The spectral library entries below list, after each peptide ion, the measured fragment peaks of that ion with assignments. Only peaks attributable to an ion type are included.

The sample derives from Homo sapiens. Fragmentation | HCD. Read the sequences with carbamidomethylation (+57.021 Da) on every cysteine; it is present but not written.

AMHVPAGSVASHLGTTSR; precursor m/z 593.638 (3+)
110.071 ... 20 [H immonium];
141.102 ... 3 [int PA-28];
169.096 ... 3 [int PA];
175.090 ... 3 [a2];
175.118 ... 3 [y1];
209.140 ... 16 [int HV-28];
226.116 ... 3 [int PAG];
237.134 ... 20 [int HV];
313.151 ... 3 [int PAGS];
322.134 ... 13 [b3-18];
340.143 ... 87 [b3];
386.208 ... 3 [y7^2+];
411.216 ... 10 [a4];
439.212 ... 29 [b4];
464.243 ... 3 [y4];
465.244 ... 7 [y9^2+];
521.268 ... 26 [y5];
526.277 ... 10 [y16^3+];
586.803 ... 10 [y12^2+];
622.323 ... 9 [y13^2+];
634.348 ... 24 [y6];
661.845 ... 14 [y14-18^2+];
670.849 ... 100 [y14^2+];
720.386 ... 19 [y15^2+];
771.402 ... 8 [y7];
858.447 ... 14 [y8];
929.478 ... 22 [y9];
1028.546 ... 9 [y10];
1172.603 ... 6 [y12];
1340.671 ... 2 [y14]
Est. probability: 99%

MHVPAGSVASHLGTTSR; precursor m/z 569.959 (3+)
110.072 ... 7 [H immonium];
141.102 ... 3 [int PA-28];
169.097 ... 5 [int PA];
175.118 ... 4 [y1];
209.140 ... 6 [int HV-28];
226.118 ... 7 [int PAG];
237.134 ... 6 [int HV];
241.112 ... 5 [a2];
269.106 ... 97 [b2];
313.151 ... 8 [int PAGS];
350.164 ... 5 [b3-18];
363.198 ... 3 [y3];
368.175 ... 65 [b3];
386.208 ... 5 [y7^2+];
412.217 ... 4 [int PAGSV];
429.723 ... 2 [y8^2+];
464.246 ... 3 [y4];
465.243 ... 5 [y9^2+];
483.255 ... 2 [int PAGSVA];
514.773 ... 2 [y10^2+];
521.267 ... 26 [y5];
586.804 ... 14 [y12^2+];
622.322 ... 11 [y13^2+];
634.350 ... 16 [y6];
661.842 ... 12 [y14-18^2+];
670.849 ... 100 [y14^2+];
680.318 ... 1 [b7];
711.375 ... 2 [y15-18^2+];
720.383 ... 24 [y15^2+];
771.408 ... 12 [y7];
858.441 ... 19 [y8];
929.479 ... 25 [y9];
1028.549 ... 7 [y10];
1115.584 ... 2 [y11];
1172.603 ... 9 [y12];
1243.641 ... 6 [y13];
1340.700 ... 3 [y14]
Est. probability: 99%

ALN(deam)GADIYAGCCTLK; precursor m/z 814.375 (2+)
129.103 ... 14 [y1-18];
130.087 ... 7 [y1-17];
136.076 ... 13 [Y immonium];
147.113 ... 17 [y1];
157.134 ... 32 [a2];
173.056 ... 4 [int N(deam)G];
185.129 ... 19 [b2];
201.124 ... 6 [int LN(deam)-28];
229.117 ... 6 [int LN(deam)];
244.093 ... 17 [int N(deam)GA];
260.197 ... 5 [y2];
300.155 ... 16 [b3];
357.174 ... 6 [b4];
359.121 ... 29 [int N(deam)GAD];
428.214 ... 7 [b5];
452.158 ... 4 [int YAGC];
521.275 ... 7 [y4];
543.241 ... 28 [b6];
681.308 ... 5 [y5];
738.334 ... 39 [y6];
809.365 ... 56 [y7];
972.430 ... 100 [y8];
1085.513 ... 26 [y9];
1200.542 ... 39 [y10];
1328.607 ... 16 [y12];
1443.630 ... 25 [y13]
Est. probability: 99%

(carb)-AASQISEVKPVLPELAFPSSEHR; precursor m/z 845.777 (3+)
120.081 ... 16 [F immonium];
158.092 ... 10 [a2];
169.133 ... 14 [int PV-28];
175.119 ... 30 [y1];
186.087 ... 20 [b2];
197.128 ... 13 [int PV];
199.107 ... 10 [int PE-28];
216.098 ... 12 [int SQ];
227.103 ... 34 [int PE];
255.108 ... 9 [b3-18];
273.120 ... 10 [b3];
287.135 ... 14 [int ASQ];
310.212 ... 10 [int PVL];
312.177 ... 16 [y2];
340.186 ... 15 [int LPE];
356.672 ... 32 [y6^2+];
401.178 ... 19 [b4];
411.223 ... 15 [int PELA];
438.307 ... 12 [int KPVL];
514.263 ... 48 [b5];
583.287 ... 15 [b6-18];
615.285 ... 9 [y5];
635.315 ... 10 [y11^2+];
695.310 ... 11 [y6-17];
712.336 ... 100 [y6];
859.405 ... 45 [y7];
930.439 ... 30 [y8];
1043.521 ... 20 [y9];
1269.622 ... 46 [y11];
1382.706 ... 8 [y12];
1492.809 ... 10 [b14];
1578.831 ... 24 [y14]
Est. probability: 99%

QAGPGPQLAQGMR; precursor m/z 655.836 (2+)
127.087 ... 27 [int GP-28];
155.082 ... 39 [int GP];
158.093 ... 5 [y1-17];
172.109 ... 17 [a2];
175.119 ... 34 [y1];
182.093 ... 51 [b2-18];
183.077 ... 30 [b2-17];
200.104 ... 20 [b2];
212.104 ... 12 [int GPG];
226.119 ... 40 [int PQ];
239.114 ... 11 [b3-18];
240.098 ... 6 [b3-17];
257.124 ... 4 [b3];
283.141 ... 10 [int GPQ];
306.159 ... 4 [y2];
309.158 ... 6 [int GPGP];
337.151 ... 7 [b4-17];
339.205 ... 5 [int PQL];
346.156 ... 10 [y3-17];
363.181 ... 49 [y3];
380.194 ... 31 [int PGPQ];
393.189 ... 12 [b5-18];
394.172 ... 23 [b5-17];
411.198 ... 5 [b5];
450.743 ... 24 [y8^2+];
474.216 ... 16 [y4-17];
491.240 ... 41 [y4];
493.281 ... 5 [int PGPQL];
527.775 ... 13 [y10^2+];
556.287 ... 6 [y11^2+];
562.278 ... 100 [y5];
646.833 ... 27 [precursor-18^2+];
675.363 ... 78 [y6];
731.389 ... 4 [b8-18];
786.396 ... 18 [y7-17];
803.424 ... 16 [y7];
900.474 ... 61 [y8];
957.504 ... 37 [y9];
1054.547 ... 34 [y10];
1111.569 ... 39 [y11]
Est. probability: 99%